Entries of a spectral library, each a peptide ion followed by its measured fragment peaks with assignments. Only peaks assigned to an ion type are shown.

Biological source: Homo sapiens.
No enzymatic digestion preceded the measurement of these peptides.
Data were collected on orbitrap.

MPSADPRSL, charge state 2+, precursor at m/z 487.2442
70.065 43 Imm-P
86.097 39 Imm-L/I
104.054 40 Imm-M
132.102 13 y1
157.098 7 PS-CO internal
159.077 6 SA internal
185.092 9 PS internal
187.072 7 AD internal
201.106 7 a2
228.134 5 y4-NH3(2+)
229.099 2 b2
254.163 2 PR internal
316.133 3 b3
371.157 20 PSAD internal
472.289 100 y4
502.196 7 b5
658.346 5 y6
745.389 24 y7
842.438 54 y8
Confidence: 99%

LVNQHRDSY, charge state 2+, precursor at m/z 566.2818
86.097 30 Imm-L/I
87.056 2 Imm-N
110.072 2 Imm-H
136.076 3 Imm-Y
182.081 2 y1
185.166 46 a2
213.160 15 b2
214.119 2 VN internal
243.110 4 NQ internal
269.115 1 y2
327.203 4 b3
467.234 1 b8-NH3(2+)
501.229 3 y8-NH3(2+)
540.243 11 y4
557.282 2 precursor-H2O(2+)
660.278 2 y5-NH3
677.302 30 y5
787.352 5 y6-H2O
788.337 3 y6-NH3
805.361 14 y6
901.399 2 y7-H2O
902.378 18 y7-NH3
919.404 100 y7
1018.471 26 y8
1131.560 43 precursor
Confidence: 99%

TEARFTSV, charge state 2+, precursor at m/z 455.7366
72.082 40 Imm-V
74.061 33 a1
84.045 8 Imm-E-H2O
102.056 5 Imm-E
118.087 33 y1
120.082 5 Imm-F
187.108 4 y2-H2O
189.088 4 TS internal
203.103 68 a2
205.119 29 y2
213.088 4 b2-H2O
228.147 1 AR internal
231.098 26 b2
388.190 2 b7-H2O(2+)
458.241 12 b4
476.265 3 ARFT internal
587.292 3 b5-H2O
605.302 8 b5
609.341 6 y5
663.339 3 y6-NH3
678.358 11 a6
680.375 100 y6
688.341 14 b6-H2O
706.351 21 b6
765.394 10 a7
775.375 12 b7-H2O
791.401 4 y7-H2O
793.384 18 b7
809.418 21 y7
Confidence: 99%

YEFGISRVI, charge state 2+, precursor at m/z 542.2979
84.045 4 Imm-E-H2O
86.097 100 Imm-L/I
102.055 4 Imm-E
120.081 34 Imm-F
132.103 29 y1
136.076 42 Imm-Y
143.118 4 GI-CO internal
171.113 7 GI internal
173.130 1 IS-CO internal
201.124 2 IS internal
265.119 24 a2
293.114 12 b2
474.306 7 y4
587.384 3 y5
644.411 18 y6
791.479 42 y7
920.517 6 y8
Confidence: 99%

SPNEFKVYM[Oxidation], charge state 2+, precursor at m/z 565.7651
84.044 12 Imm-E-H2O
84.081 45 Imm-K-NH3
87.056 34 Imm-N
102.056 17 Imm-E
120.081 42 Imm-F
136.076 39 Imm-Y
157.097 90 a2
166.054 100 y1
184.108 5 PN-CO internal
185.092 43 b2
212.103 20 PN internal
216.097 8 NE-CO internal
244.092 11 NE internal
265.117 11 y2-CH4SO
276.172 14 FK internal
281.124 7 b3-H2O
282.108 10 b3-NH3
299.135 4 b3
329.117 57 y2
341.145 12 PNE internal
375.239 8 FKV internal
391.160 12 NEF internal
428.181 21 b4
504.281 9 EFKV internal
513.237 4 y8-H2O(2+)
556.283 27 y4
575.251 4 b5
639.351 5 y5-CH4SO
703.349 53 b6
784.402 4 b7-H2O
802.400 10 b7
814.388 5 y6-H2O
832.392 28 y6
929.407 6 y7-NH3
946.433 37 y7
1026.466 21 y8-NH3
1043.491 77 y8
Confidence: 99%

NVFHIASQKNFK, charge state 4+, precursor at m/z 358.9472
84.045 16 Imm-Q-NH3
84.082 29 Imm-K-NH3
86.097 39 Imm-L/I
87.056 29 a1
110.072 17 Imm-H
120.081 100 Imm-F
129.103 34 y1-H2O
147.114 9 y1
186.124 80 a2
214.119 8 b2
294.180 6 y2
408.221 9 y3
822.441 12 y7
1072.589 25 y9
1201.648 10 y10-H2O
1219.653 17 y10
Confidence: 95%